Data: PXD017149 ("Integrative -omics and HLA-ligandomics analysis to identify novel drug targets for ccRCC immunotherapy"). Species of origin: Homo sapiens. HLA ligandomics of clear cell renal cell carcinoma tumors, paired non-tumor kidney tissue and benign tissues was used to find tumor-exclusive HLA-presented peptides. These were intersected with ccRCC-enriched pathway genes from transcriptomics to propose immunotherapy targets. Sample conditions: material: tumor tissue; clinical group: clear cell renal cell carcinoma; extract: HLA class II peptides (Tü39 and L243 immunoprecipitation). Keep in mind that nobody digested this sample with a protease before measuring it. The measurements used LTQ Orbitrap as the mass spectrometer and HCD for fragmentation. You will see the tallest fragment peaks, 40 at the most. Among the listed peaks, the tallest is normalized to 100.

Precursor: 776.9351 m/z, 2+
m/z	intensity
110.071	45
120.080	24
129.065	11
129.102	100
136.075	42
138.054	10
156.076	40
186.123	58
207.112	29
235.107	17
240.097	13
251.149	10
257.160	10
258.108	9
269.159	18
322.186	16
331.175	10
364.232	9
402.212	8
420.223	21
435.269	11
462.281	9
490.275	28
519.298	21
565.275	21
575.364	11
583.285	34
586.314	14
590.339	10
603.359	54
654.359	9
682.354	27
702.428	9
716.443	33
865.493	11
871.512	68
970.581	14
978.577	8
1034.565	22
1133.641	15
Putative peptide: YAGKYVPAIAHLIH
P(correct): 99%
Matched intensity: 73%; Bond coverage: 9 of 13; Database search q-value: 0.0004; Protein: Probable serine carboxypeptidase CPVL (CPVL, Q9H3G5); Position in protein: 205-218; Organism: Homo sapiens; Order taken from the database: Y1-A2, G3-K4, P7-I9
Peak identities:
156.076  y1+
269.159  y2+
519.298  y4+
590.339  y5+
871.512  y8+
970.581  y9+
1133.641  y10+
235.107  b2+
420.223  b4+
583.285  b5+
682.354  b6+
1034.565  b10+
586.314  b11++
251.149  y2-H2O+
364.232  y3-H2O+
402.212  b4-H2O+
565.275  b5-H2O+
207.112  a2+
654.359  a6+
129.065  internal-AG
186.123  internal-GK
257.160  internal-AGK
322.186  internal-IAH
435.269  internal-IAHL
490.275  internal-PAIAH
603.359  internal-PAIAHL
110.071  imm H
136.075  imm Y